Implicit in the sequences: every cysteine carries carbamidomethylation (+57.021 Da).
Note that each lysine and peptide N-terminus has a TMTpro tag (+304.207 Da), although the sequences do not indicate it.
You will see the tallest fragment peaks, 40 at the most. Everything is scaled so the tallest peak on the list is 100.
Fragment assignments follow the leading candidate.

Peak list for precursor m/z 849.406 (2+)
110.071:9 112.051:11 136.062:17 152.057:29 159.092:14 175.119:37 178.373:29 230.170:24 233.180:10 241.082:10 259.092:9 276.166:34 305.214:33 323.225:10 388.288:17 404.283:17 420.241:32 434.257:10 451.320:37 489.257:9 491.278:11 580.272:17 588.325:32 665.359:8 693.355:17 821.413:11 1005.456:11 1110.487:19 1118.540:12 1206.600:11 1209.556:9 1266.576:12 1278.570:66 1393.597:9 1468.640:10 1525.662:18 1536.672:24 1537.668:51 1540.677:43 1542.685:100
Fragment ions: 175.12: y1; 489.26: y4; 588.33: y5; 1005.46: y8; 1118.54: y9; 1278.57: y10; 420.24: b1; 580.27: b2; 693.36: b3; 821.41: b4; 1110.49: b6; 1209.56: b7; 1266.58: b8; 665.36: a3; 159.09: immonium W; 305.21: tag ion
Plausible peptides:
* DCIQCEVGWAR - 99%
PTMs: only the fixed ones
Elemental formula: C65[13C]7H113N19[15N]2O22S2
Theoretical neutral mass: 1696.7986 Da
Intensity explained: 38%
From protein: Protein disulfide isomerase Creld2 (Creld2, Q9CYA0)
Position in protein: 211-221
Protein's organism: Mus musculus
Residues the ladder does not order: C5-E6, W9-A10

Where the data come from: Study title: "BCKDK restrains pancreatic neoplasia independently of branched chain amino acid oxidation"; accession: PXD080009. Sampled organism(s): Mus musculus. Pancreas ground under liquid nitrogen, lysed with SDC, S-trap tryptic digestion, TMTpro 16-plex labelling, Fe-NTA phosphopeptide enrichment, nanoLC Orbitrap Fusion Lumos with FAIMS, DDA hrMS2. Sample details: material: pancreas tissue; extract: phosphopeptide enrichment (Fe-NTA). Proteolysis was carried out with trypsin. Fragmentation was carried out by HCD, with Orbitrap Fusion Lumos as the instrument.